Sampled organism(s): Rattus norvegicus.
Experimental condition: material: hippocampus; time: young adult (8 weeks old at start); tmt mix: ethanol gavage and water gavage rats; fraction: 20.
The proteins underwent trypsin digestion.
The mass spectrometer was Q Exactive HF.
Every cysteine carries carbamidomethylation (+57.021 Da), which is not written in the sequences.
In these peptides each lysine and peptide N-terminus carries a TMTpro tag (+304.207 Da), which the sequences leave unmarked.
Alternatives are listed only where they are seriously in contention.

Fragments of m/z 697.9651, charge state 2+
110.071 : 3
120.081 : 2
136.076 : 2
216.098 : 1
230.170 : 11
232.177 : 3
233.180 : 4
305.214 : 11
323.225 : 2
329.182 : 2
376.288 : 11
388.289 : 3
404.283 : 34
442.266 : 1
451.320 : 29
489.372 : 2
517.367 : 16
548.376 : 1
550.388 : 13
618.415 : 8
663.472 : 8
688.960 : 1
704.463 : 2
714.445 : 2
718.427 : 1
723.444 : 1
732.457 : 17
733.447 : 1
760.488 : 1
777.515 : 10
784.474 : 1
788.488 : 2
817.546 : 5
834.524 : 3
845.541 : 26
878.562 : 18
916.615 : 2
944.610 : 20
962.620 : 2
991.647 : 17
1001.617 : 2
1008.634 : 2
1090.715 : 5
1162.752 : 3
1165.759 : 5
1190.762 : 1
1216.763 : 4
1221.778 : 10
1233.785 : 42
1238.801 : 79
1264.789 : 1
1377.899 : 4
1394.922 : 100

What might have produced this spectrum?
{"VITNLVK": 0.99}

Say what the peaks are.
int(TN) at 216.098; tag ion at 305.214; int(ITN) at 329.182; a1 at 376.288; b1 at 404.283; int(ITNL) at 442.266; y1 at 451.320; a2 at 489.372; b2 at 517.367; y2 at 550.388; b3 at 618.415; y3 at 663.472; parent-H2O++ at 688.960; a4 at 704.463; b4-H2O at 714.445; b4 at 732.457; y4-NH3 at 760.488; y4 at 777.515; a5 at 817.546; b5 at 845.541; y5 at 878.562; a6 at 916.615; b6 at 944.610; y6 at 991.647; parent at 1394.922